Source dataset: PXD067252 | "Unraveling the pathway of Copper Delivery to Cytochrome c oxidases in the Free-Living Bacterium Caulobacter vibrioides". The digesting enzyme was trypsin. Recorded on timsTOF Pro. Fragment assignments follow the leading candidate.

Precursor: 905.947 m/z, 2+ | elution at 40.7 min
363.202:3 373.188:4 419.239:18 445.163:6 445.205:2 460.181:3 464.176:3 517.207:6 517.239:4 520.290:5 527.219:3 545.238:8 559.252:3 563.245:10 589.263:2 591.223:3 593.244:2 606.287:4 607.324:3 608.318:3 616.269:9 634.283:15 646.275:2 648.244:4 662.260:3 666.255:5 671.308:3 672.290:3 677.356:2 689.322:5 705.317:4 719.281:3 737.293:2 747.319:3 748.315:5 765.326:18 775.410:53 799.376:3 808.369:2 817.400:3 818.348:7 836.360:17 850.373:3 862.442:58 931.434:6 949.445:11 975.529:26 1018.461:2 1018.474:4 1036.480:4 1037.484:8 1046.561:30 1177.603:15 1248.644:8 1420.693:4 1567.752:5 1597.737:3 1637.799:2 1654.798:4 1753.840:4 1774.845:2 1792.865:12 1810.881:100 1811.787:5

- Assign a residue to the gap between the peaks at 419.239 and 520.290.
  The residue matching the gap of 101.051 is threonine (T), residue mass 101.048.

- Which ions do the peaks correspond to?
  419.239	y3
520.290	y4
607.324	y5
775.410	y7
862.442	y8
975.529	y9
1046.561	y10
1177.603	y11
1248.644	y12
1420.693	y14
1567.752	y15
1654.798	y16
563.245	b6
634.283	b7
765.326	b8
836.360	b9
949.445	b10
1036.480	b11
373.188	b4-H2O
545.238	b6-H2O
616.269	b7-H2O
747.319	b8-H2O
818.348	b9-H2O
931.434	b10-H2O
1018.461	b11-H2O
606.287	a7
808.369	a9
1810.881	parent

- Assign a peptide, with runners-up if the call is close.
  VGSFGDAMALSPASTPFR (0.99)

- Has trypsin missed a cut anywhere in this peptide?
  Zero missed sites.

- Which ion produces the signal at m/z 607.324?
  The ion y5 accounts for m/z 607.324: the last 5 residues (STPFR), charge 1+.